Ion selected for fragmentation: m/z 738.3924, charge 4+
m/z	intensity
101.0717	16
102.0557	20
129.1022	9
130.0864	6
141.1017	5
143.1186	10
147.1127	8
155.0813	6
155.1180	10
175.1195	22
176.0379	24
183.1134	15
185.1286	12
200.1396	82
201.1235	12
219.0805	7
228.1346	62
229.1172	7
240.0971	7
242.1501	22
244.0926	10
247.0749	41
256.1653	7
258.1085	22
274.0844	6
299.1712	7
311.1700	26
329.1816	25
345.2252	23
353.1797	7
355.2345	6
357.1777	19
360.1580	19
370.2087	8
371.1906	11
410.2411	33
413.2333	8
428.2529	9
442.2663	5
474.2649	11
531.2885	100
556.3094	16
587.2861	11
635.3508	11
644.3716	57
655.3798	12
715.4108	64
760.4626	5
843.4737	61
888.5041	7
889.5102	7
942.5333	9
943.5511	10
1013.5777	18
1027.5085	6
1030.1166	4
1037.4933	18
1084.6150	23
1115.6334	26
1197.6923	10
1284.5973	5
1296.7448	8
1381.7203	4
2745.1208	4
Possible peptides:
1) NITVQVENEEQLQEVIAAVQALGEGIR	secure
PTMs: none | Molecular formula: C126H212N36O45 | Precursor mass error: -0.1 ppm | Matched intensity: 77% | Cleavages seen: 18 of 26 | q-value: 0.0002 | Precursor neutral mass: 2949.540 Da | Residues whose order the peaks leave open: N1-I2, E7-E9, E10-Q11, L12-V15, G25-I26
Fragment annotation:
m/z 101.0717: immonium Q
m/z 102.0557: immonium E
m/z 175.1195: y1
m/z 183.1134: TV-H2O internal
m/z 185.1286: IA internal
m/z 200.1396: a2
m/z 201.1235: TV internal
m/z 228.1346: b2
m/z 229.1172: VE internal
m/z 240.0971: EQ-H2O internal
m/z 242.1501: QL internal
m/z 244.0926: EN internal
m/z 256.1653: IAA internal
m/z 258.1085: EQ internal
m/z 299.1712: AVQ internal
m/z 311.1700: b3-H2O
m/z 329.1816: b3
m/z 345.2252: y3
m/z 353.1797: EQL-H2O internal
m/z 355.2345: VIAA internal
m/z 357.1777: QVE internal
m/z 370.2087: QLQ internal
m/z 371.1906: EQL internal
m/z 410.2411: b4-H2O
m/z 413.2333: y8-H2O^2
m/z 428.2529: b4
m/z 442.2663: ITVQ internal
m/z 474.2649: y4
m/z 531.2885: y5
m/z 556.3094: b5
m/z 644.3716: y6
m/z 655.3798: b6
m/z 715.4108: y7
m/z 843.4737: y8
m/z 942.5333: y9
m/z 1013.5777: y10
m/z 1027.5085: b9
m/z 1084.6150: y11
m/z 1197.6923: y12
m/z 1284.5973: b11

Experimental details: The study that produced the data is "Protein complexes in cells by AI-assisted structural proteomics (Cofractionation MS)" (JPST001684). Organism of origin: Bacillus subtilis subsp. subtilis str. 168. Sample details: strain: 168. Digestion enzyme: trypsin. The mass spectrometer used for acquisition was Q Exactive.